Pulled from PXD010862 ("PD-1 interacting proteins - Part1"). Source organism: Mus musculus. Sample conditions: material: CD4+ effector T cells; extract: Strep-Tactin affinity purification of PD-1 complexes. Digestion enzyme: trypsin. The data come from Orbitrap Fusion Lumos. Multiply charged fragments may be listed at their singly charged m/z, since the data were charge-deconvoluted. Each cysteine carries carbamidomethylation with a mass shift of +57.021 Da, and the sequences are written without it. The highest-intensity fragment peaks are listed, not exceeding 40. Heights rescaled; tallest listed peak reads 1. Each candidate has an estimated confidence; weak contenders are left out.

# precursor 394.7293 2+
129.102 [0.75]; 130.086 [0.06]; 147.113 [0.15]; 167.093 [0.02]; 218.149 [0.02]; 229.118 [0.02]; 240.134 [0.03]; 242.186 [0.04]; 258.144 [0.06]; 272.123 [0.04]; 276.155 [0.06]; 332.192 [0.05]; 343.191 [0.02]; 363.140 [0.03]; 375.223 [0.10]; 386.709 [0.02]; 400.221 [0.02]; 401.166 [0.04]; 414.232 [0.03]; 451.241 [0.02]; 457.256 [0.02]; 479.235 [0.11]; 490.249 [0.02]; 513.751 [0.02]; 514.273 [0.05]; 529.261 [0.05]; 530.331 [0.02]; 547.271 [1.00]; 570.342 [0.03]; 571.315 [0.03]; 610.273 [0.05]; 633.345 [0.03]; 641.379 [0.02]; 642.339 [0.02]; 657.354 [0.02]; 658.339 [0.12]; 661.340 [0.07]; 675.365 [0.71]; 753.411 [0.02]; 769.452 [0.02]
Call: LKGDVEK
Chance of being right: 0.99
Modifications: none | Chemical formula: C34H61N9O12 | Theoretical neutral mass: 787.4440 Da | Bond coverage: 6 of 6 | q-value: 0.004 | Protein match: Actin-related protein 2 (Actr2, P61161) | Organism: Mus musculus | Precursor neutral mass: 787.444 Da
Labelled peaks: 147.113 is y1, 276.155 is y2, 375.223 is y3, 490.249 is y4, 547.271 is y5, 675.365 is y6, 242.186 is b2, 414.232 is b4, 642.339 is b6, 129.102 is y1-18, 130.086 is y1-17, 258.144 is y2-18, 529.261 is y5-18, 657.354 is y6-18, 658.339 is y6-17, 229.118 is int VE, 272.123 is int GDV, 400.221 is int KGDV, 401.166 is int GDVE